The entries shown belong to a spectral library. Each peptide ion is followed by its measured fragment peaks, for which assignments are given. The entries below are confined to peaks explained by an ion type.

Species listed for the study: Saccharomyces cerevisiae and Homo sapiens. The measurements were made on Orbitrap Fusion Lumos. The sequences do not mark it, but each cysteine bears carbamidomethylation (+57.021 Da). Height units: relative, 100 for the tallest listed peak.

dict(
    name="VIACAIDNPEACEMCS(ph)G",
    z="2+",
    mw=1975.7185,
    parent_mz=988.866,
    productMz=np.array([1443.624, 1154.551, 1120.314, 1083.513, 1022.340, 857.418, 840.392, 823.182, 743.376, 725.203, 718.253, 663.154, 628.348, 587.214, 534.110, 515.265, 492.158, 487.267, 460.186, 458.170, 444.228, 436.131, 421.121, 416.232, 416.197, 403.069, 361.118, 345.159, 305.092, 303.113, 298.140, 292.080, 290.081, 284.197, 232.075, 227.103, 213.160, 212.103, 185.165]),
    RelativeIntensity=np.array([13, 16, 54, 15, 45, 55, 27, 26, 30, 13, 49, 12, 37, 36, 48, 65, 17, 18, 19, 15, 29, 18, 43, 12, 42, 100, 25, 26, 72, 41, 23, 19, 28, 18, 31, 13, 44, 13, 36]),
    assignment=["b13", "b11", "y9", "b10", "y9-H3PO4", "b8", "b8-NH3", "y6", "b7", "y6-H3PO4", "internal PEACEM", "y5", "b6", "internal PEACE", "y4", "b5", "internal ACEM", "a5", "internal CAID", "internal PEAC", "b4", "y4-H3PO4", "internal CEM", "a4", "internal IACA", "y3", "internal EAC", "internal IAC", "y3-H3PO4", "internal ACA", "internal PEA", "internal MC", "internal CE", "b3", "internal AC", "internal PE", "b2", "internal NP", "a2"]
)
How sure: 0.99

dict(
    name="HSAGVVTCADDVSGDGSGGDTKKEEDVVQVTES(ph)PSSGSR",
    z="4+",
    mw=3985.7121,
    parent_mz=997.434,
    productMz=np.array([1387.115, 1345.089, 1344.583, 1339.110, 1337.582, 1313.576, 1212.534, 1209.578, 1197.485, 1186.531, 1116.521, 1113.466, 1101.495, 1086.450, 993.434, 993.185, 988.469, 987.378, 925.737, 892.054, 889.402, 883.411, 812.372, 788.354, 757.286, 659.311, 652.341, 606.771, 590.290, 551.295, 462.128, 452.226, 319.171, 302.098, 228.134, 225.098]),
    RelativeIntensity=np.array([26, 27, 11, 30, 21, 17, 40, 13, 42, 20, 16, 95, 14, 48, 25, 24, 33, 96, 11, 11, 69, 17, 31, 25, 28, 20, 29, 13, 100, 80, 12, 59, 12, 12, 11, 38]),
    assignment=["b28^2", "y26^2+i", "y26^2", "y27-H3PO4^2", "b27^2", "y12", "b12", "y24-H3PO4^2", "y11-NH3", "y22^2", "y11-H3PO4", "b11", "b23^2", "y10", "precursor-NH3^4+i", "precursor-NH3^4", "y10-H3PO4", "y9", "y27^3", "b27^3", "y9-H3PO4", "b9", "b8", "y8-H3PO4", "y7", "y7-H3PO4", "b7", "b12^2", "y6", "b6", "internal CADD", "b5", "y3", "internal ADD", "internal VQ", "b2"]
)
How sure: 0.98

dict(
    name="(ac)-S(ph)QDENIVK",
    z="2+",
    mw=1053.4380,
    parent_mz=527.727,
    productMz=np.array([828.410, 717.376, 711.292, 602.350, 598.210, 484.166, 478.737, 473.308, 472.203, 414.216, 359.120, 355.125, 246.181, 240.098, 147.113, 130.086, 129.102]),
    RelativeIntensity=np.array([9, 58, 55, 15, 54, 10, 100, 8, 7, 5, 6, 17, 25, 34, 46, 21, 25]),
    assignment=["y7-NH3", "y6", "b6-H3PO4", "y5", "b5-H3PO4", "b4-H3PO4", "precursor-H3PO4^2", "y4", "internal DENI", "y7-H2O^2", "internal DEN", "b3-H3PO4", "y2", "b2-H3PO4", "y1", "y1-NH3", "y1-H2O"]
)
How sure: 0.99

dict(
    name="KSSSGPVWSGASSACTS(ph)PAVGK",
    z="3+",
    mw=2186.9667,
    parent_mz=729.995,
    productMz=np.array([1289.614, 1200.563, 1144.474, 1131.547, 1113.533, 1057.440, 1044.513, 973.476, 970.409, 959.463, 916.450, 899.370, 882.345, 872.429, 829.420, 801.397, 773.325, 739.340, 643.343, 641.364, 638.293, 625.333, 615.348, 540.316, 522.760, 478.237, 471.294, 450.190, 447.221, 415.215, 303.204, 216.099, 204.135, 187.087, 186.124, 169.097, 159.092]),
    RelativeIntensity=np.array([11, 9, 24, 11, 10, 23, 35, 42, 28, 13, 23, 22, 20, 12, 41, 16, 8, 22, 100, 31, 14, 9, 18, 24, 10, 16, 78, 14, 14, 8, 29, 7, 88, 11, 11, 10, 69]),
    assignment=["b14", "b13-H2O", "y11", "b12", "b12-H2O", "y10", "b11", "b10", "y9", "y10-H3PO4", "b9", "y8", "y8-NH3", "y9-H3PO4", "b8", "y8-H3PO4", "y15^2", "y7", "b7", "y7-H3PO4", "y6", "b7-H2O", "a7", "y6-H3PO4", "b11^2", "b10-H2O^2", "y5", "y8^2", "b5", "b8^2", "y3", "internal SGA", "y2", "b4-NH3^2", "y2-H2O", "internal PA", "immonium W"]
)
How sure: 0.99

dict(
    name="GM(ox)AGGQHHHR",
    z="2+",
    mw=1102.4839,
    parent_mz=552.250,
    productMz=np.array([929.380, 899.434, 865.379, 828.395, 792.316, 771.374, 764.318, 728.322, 714.356, 655.258, 627.266, 591.262, 586.295, 543.243, 524.241, 523.741, 520.249, 491.739, 450.221, 449.236, 414.702, 386.191, 312.177, 294.168, 212.103, 205.064, 175.119, 141.065]),
    RelativeIntensity=np.array([6, 28, 8, 23, 4, 8, 2, 8, 3, 4, 3, 5, 18, 6, 3, 3, 100, 4, 16, 22, 11, 4, 25, 2, 3, 11, 22, 4]),
    assignment=["b9", "y8", "b9-CH4SO", "y7", "b8", "y6", "a8", "b8-CH4SO", "y5", "b7", "a7", "b7-CH4SO", "y4", "precursor-H2O^2", "y9^2+i", "y9^2", "precursor-CH4SO^2", "y9-CH4SO^2", "y8^2", "y3", "y7^2", "y6^2", "y2", "y2-H2O", "b3-CH4SO", "b2", "y1", "b2-CH4SO"]
)
How sure: 0.99

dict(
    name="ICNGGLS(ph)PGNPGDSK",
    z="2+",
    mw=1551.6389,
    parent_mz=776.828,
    productMz=np.array([1181.556, 920.346, 771.365, 503.247, 485.237, 406.193, 274.123, 234.145, 216.135, 147.113, 130.087]),
    RelativeIntensity=np.array([41, 17, 46, 100, 24, 17, 40, 35, 16, 58, 27]),
    assignment=["y13-H3PO4", "y9-H2O", "y8", "y5", "y5-H2O", "y4", "b2", "y2", "y2-H2O", "y1", "y1-NH3"]
)
How sure: 0.99